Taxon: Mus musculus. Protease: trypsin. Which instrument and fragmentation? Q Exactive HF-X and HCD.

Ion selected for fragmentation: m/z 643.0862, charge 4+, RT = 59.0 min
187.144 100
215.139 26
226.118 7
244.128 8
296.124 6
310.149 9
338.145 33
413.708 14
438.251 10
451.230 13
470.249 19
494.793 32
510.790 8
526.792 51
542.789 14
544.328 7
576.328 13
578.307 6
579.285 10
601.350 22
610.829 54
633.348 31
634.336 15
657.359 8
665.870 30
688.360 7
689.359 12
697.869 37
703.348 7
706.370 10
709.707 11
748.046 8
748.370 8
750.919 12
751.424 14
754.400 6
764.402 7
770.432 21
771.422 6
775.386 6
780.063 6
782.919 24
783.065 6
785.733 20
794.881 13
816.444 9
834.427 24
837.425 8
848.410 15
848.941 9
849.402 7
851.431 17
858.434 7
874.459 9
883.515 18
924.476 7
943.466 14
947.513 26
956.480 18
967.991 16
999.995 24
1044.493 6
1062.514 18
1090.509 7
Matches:
  TIIDKSSEMGIENVILGM[+15.9949]PHRGR: 0.99
Formula: C108H185N33O35S2; Precursor mass error: +0.2 ppm; Cleavages seen: 13 of 22; Observed mass: 2568.316 Da
Peak labels: 413.708 is y7 2+, 470.249 is y8 2+, 526.792 is y9 2+, 576.328 is y10 2+, 633.348 is y11 2+, 697.869 is y12 2+, 782.919 is y14 2+, 956.480 is y17 2+, 999.995 is y18 2+, 748.046 is y20 3+, 785.733 is y21 3+, 215.139 is b2, 1062.514 is b10, 780.063 is b21 3+, 438.251 is y8-CH4SO 2+, 494.793 is y9-CH4SO 2+, 544.328 is y10-CH4SO 2+, 601.350 is y11-CH4SO 2+, 665.870 is y12-CH4SO 2+, 689.359 is y12-NH3 2+, 750.919 is y14-CH4SO 2+, 924.476 is y17-CH4SO 2+, 967.991 is y18-CH4SO 2+, 1044.493 is b10-H2O, 187.144 is a2, 244.128 is int. DK, 751.424 is y14-CH4SO 2+ 13C